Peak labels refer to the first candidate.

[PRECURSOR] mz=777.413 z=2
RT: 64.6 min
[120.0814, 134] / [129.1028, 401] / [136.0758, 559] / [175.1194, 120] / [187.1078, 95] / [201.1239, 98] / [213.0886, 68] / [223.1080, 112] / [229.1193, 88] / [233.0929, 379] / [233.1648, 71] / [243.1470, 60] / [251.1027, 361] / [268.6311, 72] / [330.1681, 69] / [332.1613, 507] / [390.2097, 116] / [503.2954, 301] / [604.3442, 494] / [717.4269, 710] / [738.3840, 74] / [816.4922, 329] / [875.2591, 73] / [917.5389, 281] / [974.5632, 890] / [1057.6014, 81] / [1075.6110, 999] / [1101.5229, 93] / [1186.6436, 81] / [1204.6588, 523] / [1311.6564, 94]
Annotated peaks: 175.1194 (y1 +R) | 390.2097 (y3 +NT) | 503.2954 (y4 +I) | 604.3442 (y5 +T) | 717.4269 (y6 +L) | 816.4922 (y7 +V) | 917.5389 (y8 +T) | 974.5632 (y9 +G) | 1075.6110 (y10 +T) | 1204.6588 (y11 +E) | 251.1027 (b2 +YS) | 1057.6014 (y10-H2O) | 1186.6436 (y11-H2O) | 233.0929 (b2-H2O) | 332.1613 (b3-H2O) | 223.1080 (a2) | 187.1078 (internal-SV) | 201.1239 (internal-TV) | 229.1193 (internal-VE) | 330.1681 (internal-VET) | 136.0758 (Y immonium)
Candidate: YSVETGTVLTINTR (confidence 99%)
Chemical formula: C67H112N18O24; Monoisotopic mass: 1552.8097 Da; Intensity explained: 86%; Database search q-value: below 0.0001; Protein match: Aconitase (Pden_4567, A1BAT6); Observed mass: 1552.811 Da; Order not shown by the fragments: Y1-S2, N12-T13

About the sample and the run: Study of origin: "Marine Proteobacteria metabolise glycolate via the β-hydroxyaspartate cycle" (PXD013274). In terms of species, the sample is from Paracoccus denitrificans PD1222. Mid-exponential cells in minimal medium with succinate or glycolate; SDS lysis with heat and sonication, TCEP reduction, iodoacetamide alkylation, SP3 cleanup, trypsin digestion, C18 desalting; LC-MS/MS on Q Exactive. Sample conditions: strain: PD1222; material: cells; time: mid-exponential phase; extract: SDS lysate, tryptic peptides (SP3). Peptides were produced with trypsin as the protease. Instrument: Q Exactive.